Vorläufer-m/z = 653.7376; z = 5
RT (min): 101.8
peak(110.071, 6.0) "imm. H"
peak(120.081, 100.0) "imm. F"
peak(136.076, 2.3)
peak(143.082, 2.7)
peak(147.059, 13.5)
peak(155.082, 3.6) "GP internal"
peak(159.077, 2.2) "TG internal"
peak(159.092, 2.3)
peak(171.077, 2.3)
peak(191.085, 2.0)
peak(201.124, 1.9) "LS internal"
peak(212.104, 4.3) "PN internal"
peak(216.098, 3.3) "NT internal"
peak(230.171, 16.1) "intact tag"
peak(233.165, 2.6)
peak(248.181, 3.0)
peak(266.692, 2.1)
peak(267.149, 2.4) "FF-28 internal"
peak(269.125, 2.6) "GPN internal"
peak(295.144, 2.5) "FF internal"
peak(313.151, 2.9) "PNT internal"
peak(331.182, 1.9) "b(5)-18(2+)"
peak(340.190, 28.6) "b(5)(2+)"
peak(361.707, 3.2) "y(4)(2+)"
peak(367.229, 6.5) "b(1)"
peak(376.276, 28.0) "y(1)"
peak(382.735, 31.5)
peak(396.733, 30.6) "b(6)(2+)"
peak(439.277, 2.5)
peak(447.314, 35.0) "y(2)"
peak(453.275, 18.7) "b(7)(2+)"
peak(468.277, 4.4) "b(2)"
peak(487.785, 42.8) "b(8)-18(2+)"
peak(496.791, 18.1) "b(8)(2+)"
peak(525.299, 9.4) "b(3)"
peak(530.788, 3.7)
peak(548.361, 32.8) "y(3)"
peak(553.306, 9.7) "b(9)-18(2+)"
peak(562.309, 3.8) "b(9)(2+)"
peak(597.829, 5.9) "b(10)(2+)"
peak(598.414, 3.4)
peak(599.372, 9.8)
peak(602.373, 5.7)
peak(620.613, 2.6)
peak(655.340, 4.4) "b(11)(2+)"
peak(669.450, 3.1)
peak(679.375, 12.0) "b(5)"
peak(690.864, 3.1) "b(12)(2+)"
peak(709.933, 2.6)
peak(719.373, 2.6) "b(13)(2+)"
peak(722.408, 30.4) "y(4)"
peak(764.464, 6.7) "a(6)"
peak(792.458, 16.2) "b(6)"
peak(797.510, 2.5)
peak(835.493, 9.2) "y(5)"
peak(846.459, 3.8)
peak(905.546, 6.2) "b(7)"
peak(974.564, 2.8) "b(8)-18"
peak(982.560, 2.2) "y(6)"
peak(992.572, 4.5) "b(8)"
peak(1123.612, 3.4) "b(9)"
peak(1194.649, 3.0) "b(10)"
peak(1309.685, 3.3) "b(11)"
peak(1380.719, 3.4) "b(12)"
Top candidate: [+229.1629]-HTGPGILSMAN[+0.9840]AGPNTNGSQFFIC[+71.0371]TAK[+229.1629]
Match confidence: fairly high, 90%
Species: Homo sapiens

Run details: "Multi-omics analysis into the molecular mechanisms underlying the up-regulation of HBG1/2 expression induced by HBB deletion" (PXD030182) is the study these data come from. The material is from Homo sapiens. Recorded for this sample: strain: HUDEP2; material: cells; mixed conditions: wild type and HBB knockout. Protein digestion was performed with trypsin. Instrument: LTQ Orbitrap, HCD.